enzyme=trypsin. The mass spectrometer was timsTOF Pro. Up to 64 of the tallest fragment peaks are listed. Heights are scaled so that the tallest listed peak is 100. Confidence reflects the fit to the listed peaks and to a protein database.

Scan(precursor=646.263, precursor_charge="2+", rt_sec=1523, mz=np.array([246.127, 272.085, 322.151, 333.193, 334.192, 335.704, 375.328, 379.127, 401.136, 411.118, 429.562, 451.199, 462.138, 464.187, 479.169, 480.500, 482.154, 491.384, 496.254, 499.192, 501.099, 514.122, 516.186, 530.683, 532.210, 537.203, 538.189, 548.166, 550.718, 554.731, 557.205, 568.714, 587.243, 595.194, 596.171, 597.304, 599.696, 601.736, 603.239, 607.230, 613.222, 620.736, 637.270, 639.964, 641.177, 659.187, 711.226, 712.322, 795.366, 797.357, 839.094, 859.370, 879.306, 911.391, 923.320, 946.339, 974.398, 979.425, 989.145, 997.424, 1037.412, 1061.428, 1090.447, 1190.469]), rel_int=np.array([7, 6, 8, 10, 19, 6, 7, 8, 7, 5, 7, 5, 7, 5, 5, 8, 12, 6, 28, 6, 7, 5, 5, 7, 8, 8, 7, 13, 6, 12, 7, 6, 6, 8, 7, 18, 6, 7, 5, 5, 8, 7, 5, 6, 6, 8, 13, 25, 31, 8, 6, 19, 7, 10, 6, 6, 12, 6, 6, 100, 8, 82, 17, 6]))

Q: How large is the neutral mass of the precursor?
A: Mass (neutral) 1290.511 Da, computed as (m/z − 1.00728) × 2.

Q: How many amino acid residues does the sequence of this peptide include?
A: It has 10 residues.

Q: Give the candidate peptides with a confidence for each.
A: TESDM(ox)DTYWK (confidence 99%)

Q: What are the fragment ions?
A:
- y2, 333.193
- int(TYW), 451.199
- y3, 496.254
- y4, 597.304
- y5, 712.322
- y6-CH4SO, 795.366
- y6, 859.370
- y7, 974.398
- y8-CH4SO, 997.424
- y8, 1061.428
- y9, 1190.469

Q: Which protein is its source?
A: Saxitoxin and tetrodotoxin-binding protein 1-like (LOC113114021, A0A6P6QSL7, Carassius auratus), residues 152 to 161; it is shared, with other genes numbering 3.

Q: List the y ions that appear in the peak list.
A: y2, y3, y4, y5, y6, y7, y8 and y9.

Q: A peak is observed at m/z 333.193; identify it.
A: m/z 333.193, ion y2, the last 2 residues (WK), charge 1+.

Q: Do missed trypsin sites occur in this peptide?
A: Missed sites: 0.